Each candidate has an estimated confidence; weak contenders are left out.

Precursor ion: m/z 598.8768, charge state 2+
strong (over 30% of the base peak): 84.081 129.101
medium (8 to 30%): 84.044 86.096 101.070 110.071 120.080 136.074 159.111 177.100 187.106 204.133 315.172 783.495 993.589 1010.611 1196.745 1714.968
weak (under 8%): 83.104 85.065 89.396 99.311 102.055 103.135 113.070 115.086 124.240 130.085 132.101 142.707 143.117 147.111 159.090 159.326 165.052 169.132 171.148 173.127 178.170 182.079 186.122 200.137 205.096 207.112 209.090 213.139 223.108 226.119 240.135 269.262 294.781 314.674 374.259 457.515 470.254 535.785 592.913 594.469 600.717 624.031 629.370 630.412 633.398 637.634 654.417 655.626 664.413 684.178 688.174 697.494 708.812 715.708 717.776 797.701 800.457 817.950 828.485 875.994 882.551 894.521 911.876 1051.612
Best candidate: SVQVPRNLVGK
Probability: 99%
Calculated monoisotopic mass: 1195.7037 Da
Precursor mass error: +29.5 ppm
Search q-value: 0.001
Order not fixed by the main ion series: S1-V2, P5-L8
Labelled peaks: 84.044 = Q-NH3 immonium | 84.081 = K-NH3 immonium | 86.096 = L/I immonium | 101.070 = Q immonium | 129.101 = y1-H2O | 130.085 = y1-NH3 | 147.111 = y1 | 159.111 = a2 | 186.122 = y2-H2O | 187.106 = b2 | 204.133 = y2 | 315.172 = b3 | 783.495 = y7 | 882.551 = y8 | 894.521 = b8 | 993.589 = b9 | 1010.611 = y9

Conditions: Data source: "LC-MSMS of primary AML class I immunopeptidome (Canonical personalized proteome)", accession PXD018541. Sampled organism(s): Homo sapiens. Experimental condition: material: leukemic blasts; clinical group: acute myeloid leukemia; extract: MHC class I peptides. The spectra come from peptides that were not subjected to protease digestion. The data come from Q Exactive HF.